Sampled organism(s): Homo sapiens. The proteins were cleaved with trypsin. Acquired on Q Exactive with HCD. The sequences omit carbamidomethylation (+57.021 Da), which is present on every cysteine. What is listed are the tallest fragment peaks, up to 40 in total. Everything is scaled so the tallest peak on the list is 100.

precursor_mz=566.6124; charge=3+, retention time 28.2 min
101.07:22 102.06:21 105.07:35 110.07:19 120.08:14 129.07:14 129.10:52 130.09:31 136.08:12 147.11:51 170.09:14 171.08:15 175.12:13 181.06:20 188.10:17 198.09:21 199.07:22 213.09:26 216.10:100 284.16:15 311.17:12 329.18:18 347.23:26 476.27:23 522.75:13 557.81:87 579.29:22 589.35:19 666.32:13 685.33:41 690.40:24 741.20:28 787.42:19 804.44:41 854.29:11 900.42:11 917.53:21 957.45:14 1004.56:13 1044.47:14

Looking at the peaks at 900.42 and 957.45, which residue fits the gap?
For a gap of 57.03, the match is glycine (G), with residue mass 57.02.

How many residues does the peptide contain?
Its length is 16 residues.

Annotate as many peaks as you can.
y1 (175.12); y5 (579.29); y6 (666.32); y8 (900.42); y9 (957.45); y10 (1044.47); y10^2+ (522.75); b2 (216.10); b3 (329.18); b13^2+ (685.33); b2-H2O (198.09); b2-NH3 (199.07); b3-H2O (311.17); a2 (188.10); imm. Q (101.07); imm. H (110.07); imm. Y (136.08)

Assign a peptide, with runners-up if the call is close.
SQLPDLSGPHSYSPGR, 0.99

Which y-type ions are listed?
y1, y5, y6, y8, y9 and y10.